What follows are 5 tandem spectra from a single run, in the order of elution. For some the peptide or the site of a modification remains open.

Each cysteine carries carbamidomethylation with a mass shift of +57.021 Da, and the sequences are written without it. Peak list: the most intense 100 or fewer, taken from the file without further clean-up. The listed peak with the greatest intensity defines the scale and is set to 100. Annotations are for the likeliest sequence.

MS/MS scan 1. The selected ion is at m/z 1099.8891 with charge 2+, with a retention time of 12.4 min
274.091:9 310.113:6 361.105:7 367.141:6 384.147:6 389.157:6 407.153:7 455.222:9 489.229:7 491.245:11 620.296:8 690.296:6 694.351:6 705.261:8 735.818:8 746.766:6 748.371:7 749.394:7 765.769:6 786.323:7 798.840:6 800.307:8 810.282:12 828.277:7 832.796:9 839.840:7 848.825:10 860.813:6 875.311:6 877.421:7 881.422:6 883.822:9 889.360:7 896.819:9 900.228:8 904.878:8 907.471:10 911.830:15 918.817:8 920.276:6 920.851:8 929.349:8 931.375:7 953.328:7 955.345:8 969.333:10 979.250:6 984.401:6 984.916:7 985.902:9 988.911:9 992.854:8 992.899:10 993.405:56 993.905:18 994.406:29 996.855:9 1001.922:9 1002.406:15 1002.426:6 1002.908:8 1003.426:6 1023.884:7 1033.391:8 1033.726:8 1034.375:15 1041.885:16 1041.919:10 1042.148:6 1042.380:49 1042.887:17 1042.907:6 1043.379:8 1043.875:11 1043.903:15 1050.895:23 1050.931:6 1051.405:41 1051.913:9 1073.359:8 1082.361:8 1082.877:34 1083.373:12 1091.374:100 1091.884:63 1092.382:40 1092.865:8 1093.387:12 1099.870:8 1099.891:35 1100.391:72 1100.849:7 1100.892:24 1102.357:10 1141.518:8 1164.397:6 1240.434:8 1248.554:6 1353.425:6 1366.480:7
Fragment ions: 491.245: y5, 620.296: y6 +E, 748.371: y7 +K, 877.421: y8 +E, 896.819: y15++, 407.153: b3 +QYD, 765.769: y13-H2O++, 828.277: b7-NH3, 1353.425: b11-H3PO4, 1050.895: precursor-H3PO4++, 1091.374: precursor-NH3++, 1099.891: precursor++, 310.113: internal DGH, 1051.405: precursor-H3PO4++ M+1, 1051.913: precursor-H3PO4++ M+2, 1091.884: precursor-NH3++ M+1, 1092.382: precursor-NH3++ M+2, 1100.391: precursor++ M+1, 1100.892: precursor++ M+2
Best candidate: QYDEDGHT(ph)S(ph)EEKEGDATK (90%)
Mass error: -4.1 ppm; Bonds covered: 5 of 17; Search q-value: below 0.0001; Source protein: Kinesin light chain 4 (KLC4, Q9NSK0); Location: 155-172

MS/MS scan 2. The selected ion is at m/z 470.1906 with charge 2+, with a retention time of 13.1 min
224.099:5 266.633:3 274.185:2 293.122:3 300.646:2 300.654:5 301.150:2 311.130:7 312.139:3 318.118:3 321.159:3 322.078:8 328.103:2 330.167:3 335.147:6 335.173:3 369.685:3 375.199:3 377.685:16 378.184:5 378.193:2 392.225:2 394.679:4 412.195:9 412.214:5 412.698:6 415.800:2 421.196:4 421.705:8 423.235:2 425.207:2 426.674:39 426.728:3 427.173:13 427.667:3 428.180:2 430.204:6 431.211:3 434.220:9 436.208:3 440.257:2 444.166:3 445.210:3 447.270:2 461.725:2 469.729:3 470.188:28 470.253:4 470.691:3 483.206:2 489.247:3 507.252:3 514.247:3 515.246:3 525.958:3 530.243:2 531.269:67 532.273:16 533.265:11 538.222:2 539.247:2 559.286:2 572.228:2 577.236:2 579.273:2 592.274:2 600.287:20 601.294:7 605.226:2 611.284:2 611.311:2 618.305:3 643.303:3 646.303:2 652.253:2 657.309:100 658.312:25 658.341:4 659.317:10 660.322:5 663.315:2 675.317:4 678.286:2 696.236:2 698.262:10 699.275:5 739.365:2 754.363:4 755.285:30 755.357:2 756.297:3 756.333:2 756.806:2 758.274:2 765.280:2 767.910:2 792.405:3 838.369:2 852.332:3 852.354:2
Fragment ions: 335.147: y2 +CR, 434.220: y3 +V, 531.269: y4 +P, 698.262: y5 +S(ph), 755.285: y6 +G, 852.354: y7 +P, 426.674: y7++, 605.226: b6, 318.118: y2-NH3, 514.247: y4-NH3, 600.287: y5-H3PO4, 300.646: y5-H3PO4++, 657.309: y6-H3PO4, 754.363: y7-H3PO4, 377.685: y7-H3PO4++, 224.099: b3-H2O, 311.130: b4-H3PO4, 507.252: b6-H3PO4, 577.236: a6, 421.196: precursor-H3PO4++, 470.188: precursor++, 322.078: internal PGS(ph), 378.184: y7-H3PO4++ M+1, 427.173: y7++ M+1, 470.691: precursor++ M+1, 532.273: y4 M+1, 601.294: y5-H3PO4 M+1, 658.312: y6-H3PO4 M+1, 659.317: y6-H3PO4 M+2, 660.322: y6-H3PO4 M+3
Best candidate: SPGS(ph)PVCR (99%)
Mass error: -1.6 ppm; Bonds covered: 6 of 7; Source protein: Glucocorticoid-induced transcript 1 protein (GLCCI1, Q86VQ1); Location: 145-152

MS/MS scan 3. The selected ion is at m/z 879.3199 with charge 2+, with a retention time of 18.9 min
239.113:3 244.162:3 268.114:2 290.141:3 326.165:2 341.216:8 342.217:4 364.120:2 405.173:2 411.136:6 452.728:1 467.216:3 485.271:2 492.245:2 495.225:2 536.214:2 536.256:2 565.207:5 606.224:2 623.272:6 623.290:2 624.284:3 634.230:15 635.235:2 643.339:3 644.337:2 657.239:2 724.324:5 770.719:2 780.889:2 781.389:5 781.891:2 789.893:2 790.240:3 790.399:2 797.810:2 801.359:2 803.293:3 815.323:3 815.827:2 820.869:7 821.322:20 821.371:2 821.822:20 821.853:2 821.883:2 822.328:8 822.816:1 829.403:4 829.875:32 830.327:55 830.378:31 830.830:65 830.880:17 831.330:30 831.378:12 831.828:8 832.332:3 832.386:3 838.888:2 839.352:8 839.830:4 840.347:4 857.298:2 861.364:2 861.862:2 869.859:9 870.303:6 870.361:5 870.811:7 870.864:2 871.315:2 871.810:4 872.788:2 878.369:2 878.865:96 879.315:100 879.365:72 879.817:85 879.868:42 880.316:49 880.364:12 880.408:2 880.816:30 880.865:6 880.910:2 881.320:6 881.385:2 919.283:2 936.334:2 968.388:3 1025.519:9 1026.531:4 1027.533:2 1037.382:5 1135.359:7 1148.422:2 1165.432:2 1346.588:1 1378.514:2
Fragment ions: 290.141: y2 +DR, 405.173: y3 +D, 536.214: y4 +M, 790.240: y6 +S(ph)S, 919.283: y7 +E, 1135.359: y9 +TD, 495.225: b4, 623.272: b5 +Q, 724.324: b6 +T, 839.352: b7 +D, 968.388: b8 +E, 606.224: y5-NH3, 821.322: y7-H3PO4, 936.334: y8-H3PO4, 1037.382: y9-H3PO4, 1165.432: y10-H3PO4, 364.120: b3-H2O, 239.113: a2, 830.327: precursor-H3PO4++, 870.303: precursor-H2O++, 879.315: precursor++, 830.830: precursor-H3PO4++ M+1, 831.330: precursor-H3PO4++ M+2, 831.828: precursor-H3PO4++ M+3, 870.811: precursor-H2O++ M+1, 871.315: precursor-H2O++ M+2, 871.810: precursor-H2O++ M+3, 879.817: precursor++ M+1, 880.316: precursor++ M+2, 880.816: precursor++ M+3
Best candidate: HEDLQTDES(ph)SMDDR (60%) or HEDLQTDESS(ph)MDDR (40%)
Source protein: Ran-binding protein 10 (RANBP10, Q6VN20); Location: 481-494

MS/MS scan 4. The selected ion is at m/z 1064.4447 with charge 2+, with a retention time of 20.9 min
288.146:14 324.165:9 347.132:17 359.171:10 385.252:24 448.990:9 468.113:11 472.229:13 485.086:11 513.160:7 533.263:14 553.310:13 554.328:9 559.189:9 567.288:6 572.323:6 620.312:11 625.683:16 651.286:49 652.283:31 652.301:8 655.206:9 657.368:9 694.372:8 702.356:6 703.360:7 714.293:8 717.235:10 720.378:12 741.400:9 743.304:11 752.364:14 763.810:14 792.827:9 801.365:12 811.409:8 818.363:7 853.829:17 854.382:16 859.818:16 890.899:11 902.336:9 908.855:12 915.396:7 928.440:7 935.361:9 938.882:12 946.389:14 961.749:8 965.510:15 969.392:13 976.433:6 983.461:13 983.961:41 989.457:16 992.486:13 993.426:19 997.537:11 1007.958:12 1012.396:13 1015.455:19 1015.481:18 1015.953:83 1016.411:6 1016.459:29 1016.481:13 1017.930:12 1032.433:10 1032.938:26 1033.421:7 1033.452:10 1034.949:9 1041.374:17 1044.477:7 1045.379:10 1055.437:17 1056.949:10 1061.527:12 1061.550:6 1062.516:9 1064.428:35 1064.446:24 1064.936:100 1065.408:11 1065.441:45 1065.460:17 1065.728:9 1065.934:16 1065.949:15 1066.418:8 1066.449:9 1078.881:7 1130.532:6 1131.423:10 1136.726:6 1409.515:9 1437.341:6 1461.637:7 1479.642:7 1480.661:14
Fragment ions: 1061.527: y10, 946.389: y18++, 324.165: b3 +HVS, 714.293: b7, 1409.515: b14, 554.328: y5-CH4SO, 702.356: y6-NH3, 1130.532: y11-H3PO4, 969.392: b10-H3PO4, 1015.455: precursor-H3PO4++, 1055.437: precursor-H2O++, 1064.446: precursor++
Best candidate: HVSTSSDEGS(ph)PSASTPM(ox)INK (80%)

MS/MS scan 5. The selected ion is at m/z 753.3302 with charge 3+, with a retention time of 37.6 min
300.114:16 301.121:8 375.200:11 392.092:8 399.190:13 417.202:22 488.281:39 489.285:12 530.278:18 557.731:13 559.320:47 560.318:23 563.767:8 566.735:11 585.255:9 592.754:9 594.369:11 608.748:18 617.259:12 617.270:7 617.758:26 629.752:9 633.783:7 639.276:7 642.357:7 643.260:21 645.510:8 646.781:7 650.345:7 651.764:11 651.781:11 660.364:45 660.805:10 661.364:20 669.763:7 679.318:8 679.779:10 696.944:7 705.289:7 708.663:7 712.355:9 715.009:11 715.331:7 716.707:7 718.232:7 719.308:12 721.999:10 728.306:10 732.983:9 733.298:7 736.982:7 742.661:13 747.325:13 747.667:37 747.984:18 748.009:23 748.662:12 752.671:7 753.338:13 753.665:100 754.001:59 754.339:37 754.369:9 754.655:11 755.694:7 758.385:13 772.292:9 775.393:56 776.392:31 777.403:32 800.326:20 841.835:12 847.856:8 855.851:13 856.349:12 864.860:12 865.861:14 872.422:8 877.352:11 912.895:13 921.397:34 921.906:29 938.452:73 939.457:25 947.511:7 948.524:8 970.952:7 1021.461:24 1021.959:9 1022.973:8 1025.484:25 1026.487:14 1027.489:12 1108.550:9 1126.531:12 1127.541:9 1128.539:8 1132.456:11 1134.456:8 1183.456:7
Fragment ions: 375.200: y3 +EAR, 488.281: y4 +L, 559.320: y5 +A, 660.364: y6 +T, 775.393: y7 +D, 938.452: y8 +Y, 1025.484: y9 +S, 1126.531: y10 +T, 563.767: y10++, 864.860: y15++, 921.397: y16++ +I, 970.952: y17++ +V, 1021.461: y18++ +T, 417.202: b4, 530.278: b5 +I, 1132.456: b10, 566.735: b10++, 617.259: b11++ +T, 642.357: y6-H2O, 660.805: y12-NH3++, 855.851: y15-H2O++, 872.422: y16-H3PO4++, 912.895: y16-NH3++, 300.114: b3-H2O, 399.190: b4-H2O, 557.731: b10-H2O++, 608.748: b11-NH3++, 651.764: b12-H2O++, 733.298: b13-H2O++, 841.835: b15-NH3++, 877.352: b16-NH3++, 747.325: precursor-H2O+++, 747.667: precursor-NH3+++, 753.338: precursor+++, 392.092: internal SHS(ph), 489.285: y4 M+1, 661.364: y6 M+1, 776.392: y7 M+1, 856.349: y15-H2O++ M+1, 921.906: y16++ M+1, 939.457: y8 M+1, 1021.959: y18++ M+1, 1026.487: y9 M+1, 1027.489: y9 M+2, 1127.541: y10 M+1, 1128.539: y10 M+2
Best candidate: DTTVISHS(ph)PNTSYDTALEAR (95%)
Mass error: -9.4 ppm; Bonds covered: 12 of 19; Source protein: Angiomotin (AMOT, Q4VCS5); Location: 707-726

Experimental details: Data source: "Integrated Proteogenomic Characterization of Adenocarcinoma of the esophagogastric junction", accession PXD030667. Species: Homo sapiens. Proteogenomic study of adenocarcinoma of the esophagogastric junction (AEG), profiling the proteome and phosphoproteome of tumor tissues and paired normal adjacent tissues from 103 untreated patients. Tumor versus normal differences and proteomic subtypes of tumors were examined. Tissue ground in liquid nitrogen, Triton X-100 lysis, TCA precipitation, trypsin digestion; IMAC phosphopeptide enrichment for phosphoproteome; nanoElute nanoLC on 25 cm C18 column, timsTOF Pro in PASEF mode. Peptides were generated by digestion with trypsin.